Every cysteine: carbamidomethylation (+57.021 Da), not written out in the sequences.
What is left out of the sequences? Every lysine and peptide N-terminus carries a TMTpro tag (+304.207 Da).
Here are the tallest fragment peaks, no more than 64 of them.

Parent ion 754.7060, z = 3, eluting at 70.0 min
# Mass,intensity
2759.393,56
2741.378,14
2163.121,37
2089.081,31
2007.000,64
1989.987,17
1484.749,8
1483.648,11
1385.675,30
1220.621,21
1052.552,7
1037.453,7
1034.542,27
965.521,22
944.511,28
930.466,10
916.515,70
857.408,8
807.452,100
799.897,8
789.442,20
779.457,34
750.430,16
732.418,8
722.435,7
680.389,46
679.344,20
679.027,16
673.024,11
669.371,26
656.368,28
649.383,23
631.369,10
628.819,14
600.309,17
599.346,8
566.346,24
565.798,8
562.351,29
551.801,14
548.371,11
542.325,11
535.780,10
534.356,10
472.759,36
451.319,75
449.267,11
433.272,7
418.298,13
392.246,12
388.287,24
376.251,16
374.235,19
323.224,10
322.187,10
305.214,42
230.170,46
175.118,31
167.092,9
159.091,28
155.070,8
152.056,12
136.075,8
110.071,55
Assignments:
* 451.319 = y1 +K
* 566.346 = y2 +D
* 680.389 = y3 +N
* 779.457 = y4 +V
* 965.521 = y6 +GE
* 392.246 = b1 +S
* 449.267 = b2 +G
* 562.351 = b3 +L
* 649.383 = b4 +S
* 750.430 = b5 +T
* 807.452 = b6 +G
* 944.511 = b7 +H
* 472.759 = b7^2
* 565.798 = b8^2 +W
* 1483.648 = b11 +S[Phospho]GE
* 1034.542 = y7-H3PO4
* 1220.621 = y8-H3PO4
* 679.344 = y9-H3PO4^2
* 631.369 = b4-H2O
* 732.418 = b5-H2O
* 789.442 = b6-H2O
* 600.309 = b9-H3PO4^2
* 628.819 = b10-H3PO4^2
* 1385.675 = b11-H3PO4
* 1484.749 = b12-H3PO4
* 799.897 = b13-H3PO4^2
* 857.408 = b14-H3PO4^2
* 534.356 = a3
* 722.435 = a5
* 916.515 = a7
* 110.071 = H immonium
* 159.091 = W immonium
* 305.214 = tag ion
Call: SGLSTGHWS[Phospho]GEVNDK [high]
Modified residues: phosphorylation on S9; Molecular formula: C82[13C]14H151N22[15N]4O34P; Explained intensity: 60%; Bond coverage: 13 of 14; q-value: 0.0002; Protein: Alpha-(1,6)-fucosyltransferase (Fut8, Q9WTS2); Position in protein: 270-284; Precursor neutral mass: 2261.096 Da; Order taken from the database: G10-E11

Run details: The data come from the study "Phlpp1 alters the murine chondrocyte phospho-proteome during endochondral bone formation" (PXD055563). Material from Mus musculus was analysed. Cell lysis in SDS/TEAB, S-trap trypsin digestion, TMTpro labelling, basic pH fractionation into 12 concatenated fractions; part analysed as total proteome, rest Fe-NTA phosphopeptide enriched; nanoLC C18 120 min gradient, Orbitrap Eclipse DDA. Sample details: material: chondrocytes; extract: phosphopeptide enriched (Fe-NTA); fraction: 08. The enzyme used for digestion was trypsin.